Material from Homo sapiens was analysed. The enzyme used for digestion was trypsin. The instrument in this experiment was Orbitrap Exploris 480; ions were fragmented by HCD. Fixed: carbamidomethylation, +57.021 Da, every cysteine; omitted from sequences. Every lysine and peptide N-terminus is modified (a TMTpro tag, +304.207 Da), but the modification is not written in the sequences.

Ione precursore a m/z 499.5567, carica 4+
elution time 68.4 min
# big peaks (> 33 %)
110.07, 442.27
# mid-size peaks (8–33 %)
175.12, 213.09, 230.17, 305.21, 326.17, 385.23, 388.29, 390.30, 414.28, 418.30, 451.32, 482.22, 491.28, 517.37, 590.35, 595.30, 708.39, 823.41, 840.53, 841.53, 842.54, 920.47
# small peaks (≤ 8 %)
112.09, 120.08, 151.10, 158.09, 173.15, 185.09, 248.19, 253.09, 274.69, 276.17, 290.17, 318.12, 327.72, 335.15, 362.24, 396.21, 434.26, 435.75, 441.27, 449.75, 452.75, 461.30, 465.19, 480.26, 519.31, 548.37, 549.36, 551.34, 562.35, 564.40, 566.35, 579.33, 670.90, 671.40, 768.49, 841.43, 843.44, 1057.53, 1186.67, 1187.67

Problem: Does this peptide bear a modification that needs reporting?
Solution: None to report.

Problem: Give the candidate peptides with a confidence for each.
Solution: IVHDEVKDK, 0.99

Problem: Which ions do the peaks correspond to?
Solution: imm H at 110.07; cleaved tag at 305.21; b3²⁺ at 327.72; b4²⁺ at 385.23; a1 at 390.30; b1 at 418.30; b5²⁺ at 449.75; y1 at 451.32; b2 at 517.37; y4²⁺ at 549.36; y2 at 566.35; y6²⁺ at 671.40

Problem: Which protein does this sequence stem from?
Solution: Proteasome subunit alpha type-3 (PSMA3, P25788), residues 200 to 208.

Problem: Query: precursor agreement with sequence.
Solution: Calc. m/z 499.5568, error -0.3 ppm.